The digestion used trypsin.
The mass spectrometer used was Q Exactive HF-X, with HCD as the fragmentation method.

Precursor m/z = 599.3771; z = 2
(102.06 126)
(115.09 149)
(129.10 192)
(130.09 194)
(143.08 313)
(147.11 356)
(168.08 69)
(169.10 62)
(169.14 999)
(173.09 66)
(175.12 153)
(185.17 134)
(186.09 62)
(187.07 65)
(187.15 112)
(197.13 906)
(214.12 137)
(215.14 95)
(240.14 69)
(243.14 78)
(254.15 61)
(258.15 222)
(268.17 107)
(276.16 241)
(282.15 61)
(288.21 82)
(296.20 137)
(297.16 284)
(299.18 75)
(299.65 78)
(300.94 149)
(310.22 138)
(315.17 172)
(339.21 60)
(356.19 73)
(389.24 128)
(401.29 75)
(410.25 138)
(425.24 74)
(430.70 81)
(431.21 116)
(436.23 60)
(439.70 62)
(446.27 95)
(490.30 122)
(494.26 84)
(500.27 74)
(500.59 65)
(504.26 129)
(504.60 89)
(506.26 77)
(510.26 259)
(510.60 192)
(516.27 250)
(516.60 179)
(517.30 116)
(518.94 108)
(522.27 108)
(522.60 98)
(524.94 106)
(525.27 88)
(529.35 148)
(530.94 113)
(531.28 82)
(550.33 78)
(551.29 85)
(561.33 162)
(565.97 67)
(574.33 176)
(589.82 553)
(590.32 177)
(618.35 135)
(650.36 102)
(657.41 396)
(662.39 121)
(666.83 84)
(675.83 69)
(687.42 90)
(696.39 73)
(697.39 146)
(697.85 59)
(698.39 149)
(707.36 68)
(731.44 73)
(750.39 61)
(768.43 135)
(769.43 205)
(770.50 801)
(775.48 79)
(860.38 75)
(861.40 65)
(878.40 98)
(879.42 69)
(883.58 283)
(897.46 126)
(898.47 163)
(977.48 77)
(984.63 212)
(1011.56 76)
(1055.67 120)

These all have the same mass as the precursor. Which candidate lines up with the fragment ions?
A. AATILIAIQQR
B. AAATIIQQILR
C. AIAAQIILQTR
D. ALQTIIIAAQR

AAATIIQQILR, choice B. b and y ions matched to peaks: 3 for A, 12 for B, 2 for C and 1 for D.

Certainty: very strong, 99%
Fragment annotation: 175.12: y1 | 288.21: y2 | 401.29: y3 | 529.35: y4 | 657.41: y5 | 770.50: y6 | 883.58: y7 | 984.63: y8 | 1055.67: y9 | 143.08: b2 | 214.12: b3 | 315.17: b4 | 297.16: b4-H2O | 410.25: b5-H2O | 115.09: a2